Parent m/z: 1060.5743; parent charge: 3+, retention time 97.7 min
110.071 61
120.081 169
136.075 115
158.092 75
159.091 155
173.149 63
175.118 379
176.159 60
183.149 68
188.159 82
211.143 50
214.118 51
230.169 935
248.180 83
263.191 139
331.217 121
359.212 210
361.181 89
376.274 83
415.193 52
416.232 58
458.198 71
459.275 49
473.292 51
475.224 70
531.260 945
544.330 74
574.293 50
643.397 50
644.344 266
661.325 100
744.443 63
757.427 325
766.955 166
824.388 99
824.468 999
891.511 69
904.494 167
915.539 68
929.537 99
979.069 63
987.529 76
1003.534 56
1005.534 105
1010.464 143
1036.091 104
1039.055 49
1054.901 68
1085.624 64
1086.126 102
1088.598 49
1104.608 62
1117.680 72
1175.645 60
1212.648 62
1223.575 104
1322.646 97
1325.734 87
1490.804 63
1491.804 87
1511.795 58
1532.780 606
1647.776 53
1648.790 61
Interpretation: [TMT6plex]-EGDLLFTVAK[TMT6plex]DPIVNVWYSVNGER
Est. probability: 99%
PTMs: a TMT 6/10/11-plex tag on the N-terminus and a TMT 6/10/11-plex tag on K10 | Calculated mass: 3178.7068 Da | Error: -1.8 ppm | Bonds covered: 21 of 23 | Protein's organism: Mus musculus
Marked peaks:
mz,ion
175.118,y1
361.181,y3
475.224,y4
574.293,y5
661.325,y6
824.388,y7
1010.464,y8
1223.575,y10
1322.646,y11
1532.780,y13
359.212,b1
416.232,b2
531.260,b3
644.344,b4
757.427,b5
904.494,b6
1005.534,b7
1104.608,b8
1175.645,b9
766.955,b10(2+)
824.468,b11(2+)
929.537,b13(2+)
979.069,b14(2+)
1036.091,b15(2+)
1085.624,b16(2+)
158.092,y1-NH3
458.198,y4-NH3
987.529,b7-H2O
331.217,a1
1054.901,precursor-NH3(3+)
183.149,int. PI-CO
211.143,int. PI
214.118,int. VN
473.292,int. K[TMT6plex]D
544.330,int. AK[TMT6plex]D
643.397,int. VAK[TMT6plex]D
120.081,imm F
136.075,imm Y
159.091,imm W
230.169,whole tag
1086.126,b16(2+) M+1

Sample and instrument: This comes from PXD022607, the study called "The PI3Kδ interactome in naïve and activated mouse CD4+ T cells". Sample source (organism): Mus musculus. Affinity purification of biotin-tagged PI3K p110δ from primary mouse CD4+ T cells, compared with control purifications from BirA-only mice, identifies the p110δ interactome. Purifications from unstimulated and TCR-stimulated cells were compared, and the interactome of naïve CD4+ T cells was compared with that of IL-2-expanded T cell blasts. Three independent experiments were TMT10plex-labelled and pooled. Recorded for this sample: material: CD4+ T cell blasts; extract: streptavidin affinity purification; mixed: p110δ-AviTag vs control pull-down, unstimulated vs TCR-stimulated. Protein cleavage by trypsin. Measured on Q Exactive Plus (HCD).